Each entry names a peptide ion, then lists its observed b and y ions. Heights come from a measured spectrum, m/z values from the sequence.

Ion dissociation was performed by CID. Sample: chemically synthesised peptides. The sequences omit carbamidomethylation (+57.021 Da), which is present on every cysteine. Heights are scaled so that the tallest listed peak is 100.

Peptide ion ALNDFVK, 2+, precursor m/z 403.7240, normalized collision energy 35
147.113 4 y1
185.128 23 b2
246.181 1 y2
299.171 1 b3
368.205 4 y6^2
393.250 2 y3
508.277 5 y4
622.320 100 y5
660.335 5 b6
735.404 2 y6

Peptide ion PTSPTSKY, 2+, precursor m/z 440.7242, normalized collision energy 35
182.081 28 y1
199.108 31 b2
286.140 10 b3
310.176 7 y2
341.674 10 y6^2
350.187 14 b7^2
392.198 3 y7^2
397.208 10 y3
484.240 14 b5
571.272 21 b6
595.309 48 y5
682.341 100 y6
699.367 21 b7
783.388 24 y7

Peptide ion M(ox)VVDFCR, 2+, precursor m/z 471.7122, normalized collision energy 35
175.119 10 y1
247.111 29 b2
335.150 8 y2
346.180 30 b3
348.660 5 y5^2
398.195 2 y6^2
461.206 6 b4
482.218 13 y3
597.245 52 y4
608.275 3 b5
696.313 100 y5
768.305 8 b6
795.382 5 y6

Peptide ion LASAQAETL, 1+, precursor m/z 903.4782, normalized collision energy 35
471.256 17 b5
542.293 27 b6
561.288 11 y5
632.325 7 y6
671.336 67 b7
719.357 20 y7
772.384 100 b8
790.394 7 y8

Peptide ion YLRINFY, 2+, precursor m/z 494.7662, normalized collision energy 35
182.081 56 y1
277.155 11 b2
329.150 35 y2
330.695 6 b5^2
404.229 37 b6^2
433.256 15 b3
443.193 3 y3
546.340 11 b4
556.277 7 y4
660.383 40 b5
712.378 35 y5
807.451 100 b6
825.462 4 y6

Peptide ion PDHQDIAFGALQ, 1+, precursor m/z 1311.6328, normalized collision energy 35
478.204 2 b4
593.231 5 b5
706.315 13 b6
719.409 1 y7
777.353 15 b7
924.421 29 b8
962.494 1 y9
981.442 11 b9
1052.480 54 b10
1099.553 17 y10
1165.564 100 b11